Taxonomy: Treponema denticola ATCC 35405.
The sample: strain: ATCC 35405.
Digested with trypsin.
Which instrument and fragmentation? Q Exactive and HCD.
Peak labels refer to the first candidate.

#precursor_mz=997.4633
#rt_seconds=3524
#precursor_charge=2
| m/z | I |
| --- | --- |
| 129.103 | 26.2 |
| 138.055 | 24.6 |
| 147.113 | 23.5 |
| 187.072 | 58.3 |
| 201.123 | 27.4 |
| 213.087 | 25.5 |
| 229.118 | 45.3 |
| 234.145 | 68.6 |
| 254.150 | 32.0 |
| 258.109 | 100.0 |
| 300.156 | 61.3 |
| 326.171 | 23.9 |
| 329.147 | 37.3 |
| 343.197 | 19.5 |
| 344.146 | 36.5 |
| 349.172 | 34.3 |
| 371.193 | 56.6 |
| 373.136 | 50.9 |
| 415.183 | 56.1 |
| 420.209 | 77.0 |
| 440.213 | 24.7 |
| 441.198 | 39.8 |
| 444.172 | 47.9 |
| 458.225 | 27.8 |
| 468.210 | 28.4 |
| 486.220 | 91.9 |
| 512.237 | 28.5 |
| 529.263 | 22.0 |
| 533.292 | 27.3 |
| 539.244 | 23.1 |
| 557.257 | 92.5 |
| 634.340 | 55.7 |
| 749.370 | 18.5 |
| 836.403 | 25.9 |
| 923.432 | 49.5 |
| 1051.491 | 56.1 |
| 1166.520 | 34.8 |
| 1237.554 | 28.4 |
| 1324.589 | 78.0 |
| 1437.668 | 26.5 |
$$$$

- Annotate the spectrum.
  internal-DAA = 258.109; b6 = 557.257; b5 = 486.220; y14 = 1324.589; y4 = 420.209; y2 = 234.145; b3 = 300.156; b2 = 187.072; internal-LDAA = 371.193; y11 = 1051.491; b4 = 415.183; y6 = 634.340; y9 = 923.432; internal-DL = 229.118; internal-DLD = 344.146; y12 = 1166.520; y3 = 349.172; b5-H2O = 468.210; y13 = 1237.554; a5 = 458.225; internal-IS = 201.123; y5 = 533.292; y15 = 1437.668; y1-H2O = 129.103; y8 = 836.403; y1 = 147.113; b6-H2O = 539.244; a6 = 529.263; internal-AAIS = 343.197; y7 = 749.370

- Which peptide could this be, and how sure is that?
  1. ADLDAAISADGASSDTIADSK 0.99

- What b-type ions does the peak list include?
  b2, b3, b4, b5 and b6.

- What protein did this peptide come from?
  Protein translocase subunit SecD (secD, Q73PW4), residues 159 to 179.